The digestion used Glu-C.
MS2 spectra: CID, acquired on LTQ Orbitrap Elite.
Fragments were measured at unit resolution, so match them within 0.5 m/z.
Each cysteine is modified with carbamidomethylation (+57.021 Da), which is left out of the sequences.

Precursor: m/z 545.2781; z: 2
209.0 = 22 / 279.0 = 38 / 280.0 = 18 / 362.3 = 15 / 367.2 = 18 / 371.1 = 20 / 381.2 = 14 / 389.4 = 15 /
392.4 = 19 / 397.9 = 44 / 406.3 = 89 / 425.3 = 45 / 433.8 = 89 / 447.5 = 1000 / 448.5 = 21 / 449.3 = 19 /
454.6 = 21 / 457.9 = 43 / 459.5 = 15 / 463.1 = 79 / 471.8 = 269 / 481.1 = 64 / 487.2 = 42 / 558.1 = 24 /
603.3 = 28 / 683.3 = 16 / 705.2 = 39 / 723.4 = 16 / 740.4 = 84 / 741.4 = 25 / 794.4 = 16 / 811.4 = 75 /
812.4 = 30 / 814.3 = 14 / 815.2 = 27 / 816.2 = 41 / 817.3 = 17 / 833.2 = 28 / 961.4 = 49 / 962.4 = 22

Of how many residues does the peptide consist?
Its length is 9 residues.

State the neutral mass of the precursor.
It comes to 1088.542 Da, via (m/z − 1.00728) × 2.

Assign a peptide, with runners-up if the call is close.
{"KKQFAHAME": "high"}

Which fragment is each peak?
y_2: 279.0
b_3-H2O: 367.2
b_7 2+: 406.3
b_8 2+: 471.8
y_8 2+: 481.1
y_4: 487.2
y_5: 558.1
b_5: 603.3
y_6: 705.2
b_6: 740.4
b_6 isotope: 741.4
b_7-NH3: 794.4
b_7: 811.4
b_7 isotope: 812.4
y_7-H2O: 815.2
y_7-NH3: 816.2
y_7-NH3 isotope: 817.3
y_7: 833.2
y_8: 961.4
y_8 isotope: 962.4

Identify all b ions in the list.
b5, b6, b7 and b8.

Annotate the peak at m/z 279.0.
The ion y_2 accounts for m/z 279.0: the last 2 residues (ME), charge 1+.

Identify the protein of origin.
ATP-dependent 6-phosphofructokinase (pfk1, O42938), residues 544 to 552.

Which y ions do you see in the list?
y2, y4, y5, y6, y7 and y8.